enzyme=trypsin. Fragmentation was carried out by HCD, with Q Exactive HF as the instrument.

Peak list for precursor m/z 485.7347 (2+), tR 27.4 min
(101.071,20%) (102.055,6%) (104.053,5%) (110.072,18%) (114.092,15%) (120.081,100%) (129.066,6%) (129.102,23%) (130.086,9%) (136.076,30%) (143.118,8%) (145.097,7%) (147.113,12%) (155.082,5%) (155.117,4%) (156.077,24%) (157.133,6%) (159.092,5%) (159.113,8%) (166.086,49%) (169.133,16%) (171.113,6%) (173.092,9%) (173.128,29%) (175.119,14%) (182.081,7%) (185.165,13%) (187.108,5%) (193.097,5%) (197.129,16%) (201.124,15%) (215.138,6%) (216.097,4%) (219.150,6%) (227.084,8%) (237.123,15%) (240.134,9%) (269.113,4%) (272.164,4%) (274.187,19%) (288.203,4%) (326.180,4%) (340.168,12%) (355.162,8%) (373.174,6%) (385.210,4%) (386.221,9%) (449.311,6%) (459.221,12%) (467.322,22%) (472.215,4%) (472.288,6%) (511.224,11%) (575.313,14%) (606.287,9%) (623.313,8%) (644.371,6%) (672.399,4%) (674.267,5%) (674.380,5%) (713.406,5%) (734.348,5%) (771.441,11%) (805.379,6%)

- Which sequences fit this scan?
  KSQDFQAF [probable]

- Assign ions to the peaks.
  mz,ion
166.086,y1
237.123,y2
459.221,b4
606.287,b5
734.348,b6
805.379,b7
326.180,b3-H2O
101.071,imm. Q
120.081,imm. F

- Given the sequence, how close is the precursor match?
  Calculated m/z: 485.7351; error: -0.8 ppm.

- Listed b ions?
  b4, b5, b6 and b7.

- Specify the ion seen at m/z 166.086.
  The signal at m/z 166.086 corresponds to y1, namely the last residue (F), charge 1+.

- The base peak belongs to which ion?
  m/z 120.081 is labelled imm. F, which refers to the immonium ion of phenylalanine.